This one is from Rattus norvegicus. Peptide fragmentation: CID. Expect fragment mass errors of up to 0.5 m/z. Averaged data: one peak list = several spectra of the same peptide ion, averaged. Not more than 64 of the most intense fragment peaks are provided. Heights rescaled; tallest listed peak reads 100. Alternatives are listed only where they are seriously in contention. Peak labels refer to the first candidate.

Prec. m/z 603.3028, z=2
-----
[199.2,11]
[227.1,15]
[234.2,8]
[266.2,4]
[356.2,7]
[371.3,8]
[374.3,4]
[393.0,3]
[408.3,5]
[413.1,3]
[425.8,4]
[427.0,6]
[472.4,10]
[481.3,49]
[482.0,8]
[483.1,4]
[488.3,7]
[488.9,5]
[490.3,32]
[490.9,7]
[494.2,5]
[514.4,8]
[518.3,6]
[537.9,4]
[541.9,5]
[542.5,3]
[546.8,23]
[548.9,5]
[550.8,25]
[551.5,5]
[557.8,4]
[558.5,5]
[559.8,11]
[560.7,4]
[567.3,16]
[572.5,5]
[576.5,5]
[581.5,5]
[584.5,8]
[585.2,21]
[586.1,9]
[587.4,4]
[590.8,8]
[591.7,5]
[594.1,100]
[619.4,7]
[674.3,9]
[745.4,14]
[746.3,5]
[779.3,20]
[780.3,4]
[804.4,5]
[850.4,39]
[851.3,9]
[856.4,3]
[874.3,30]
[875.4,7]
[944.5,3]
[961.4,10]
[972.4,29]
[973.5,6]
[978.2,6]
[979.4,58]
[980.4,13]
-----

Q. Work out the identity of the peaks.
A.
594.1 parent-H2O 2+
979.4 y_8
481.3 y_8-H2O 2+
850.4 y_7
490.3 y_8 2+
972.4 b_8
550.8 b_9 2+
546.8 y_9 2+
779.3 y_6
227.1 b_2
980.4 y_8 isotope
199.2 a_2
961.4 y_8-H2O
851.3 y_7 isotope
234.2 y_2
371.3 y_3
619.4 y_5
356.2 b_3
973.5 b_8 isotope
518.3 y_4
587.4 b_5
780.3 y_6 isotope

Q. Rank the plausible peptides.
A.
1. LLEAC(cam)TFHKS (confidence 99%)